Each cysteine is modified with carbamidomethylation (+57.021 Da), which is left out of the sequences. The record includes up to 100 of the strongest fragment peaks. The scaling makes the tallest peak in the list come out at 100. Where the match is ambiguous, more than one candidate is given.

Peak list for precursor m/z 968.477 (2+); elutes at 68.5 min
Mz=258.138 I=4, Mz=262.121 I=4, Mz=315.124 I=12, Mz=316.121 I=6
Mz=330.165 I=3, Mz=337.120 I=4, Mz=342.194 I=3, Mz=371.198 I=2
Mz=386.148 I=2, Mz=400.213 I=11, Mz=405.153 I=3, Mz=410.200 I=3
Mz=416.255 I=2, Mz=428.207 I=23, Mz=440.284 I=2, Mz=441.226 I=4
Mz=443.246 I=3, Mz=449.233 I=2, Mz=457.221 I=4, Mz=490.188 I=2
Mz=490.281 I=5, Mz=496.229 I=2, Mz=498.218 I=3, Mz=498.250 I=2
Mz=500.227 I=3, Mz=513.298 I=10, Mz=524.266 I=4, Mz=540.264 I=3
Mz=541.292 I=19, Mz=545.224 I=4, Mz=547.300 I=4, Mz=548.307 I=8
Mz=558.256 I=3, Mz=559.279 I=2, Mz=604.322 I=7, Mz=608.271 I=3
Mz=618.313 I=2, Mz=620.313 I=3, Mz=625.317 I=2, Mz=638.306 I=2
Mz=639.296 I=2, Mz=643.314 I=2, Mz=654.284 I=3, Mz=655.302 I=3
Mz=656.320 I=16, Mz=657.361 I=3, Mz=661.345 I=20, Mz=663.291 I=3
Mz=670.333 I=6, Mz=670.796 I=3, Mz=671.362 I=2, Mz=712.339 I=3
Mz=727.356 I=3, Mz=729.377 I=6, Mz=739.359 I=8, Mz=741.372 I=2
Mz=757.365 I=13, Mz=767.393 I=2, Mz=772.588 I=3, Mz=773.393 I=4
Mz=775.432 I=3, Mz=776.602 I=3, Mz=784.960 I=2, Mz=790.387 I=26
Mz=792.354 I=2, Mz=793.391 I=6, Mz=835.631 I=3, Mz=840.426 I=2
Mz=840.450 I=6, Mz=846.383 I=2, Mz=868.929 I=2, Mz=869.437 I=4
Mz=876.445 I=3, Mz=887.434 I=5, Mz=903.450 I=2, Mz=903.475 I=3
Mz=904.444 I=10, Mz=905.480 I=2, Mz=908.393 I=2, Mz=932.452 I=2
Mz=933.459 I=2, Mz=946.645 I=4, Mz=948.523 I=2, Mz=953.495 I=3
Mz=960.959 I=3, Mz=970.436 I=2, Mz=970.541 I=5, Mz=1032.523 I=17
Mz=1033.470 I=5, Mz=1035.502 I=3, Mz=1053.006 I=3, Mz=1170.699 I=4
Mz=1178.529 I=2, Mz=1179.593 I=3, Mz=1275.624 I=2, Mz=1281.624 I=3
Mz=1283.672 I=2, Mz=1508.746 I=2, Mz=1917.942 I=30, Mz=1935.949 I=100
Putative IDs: not identified

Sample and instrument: Digestion enzyme: trypsin.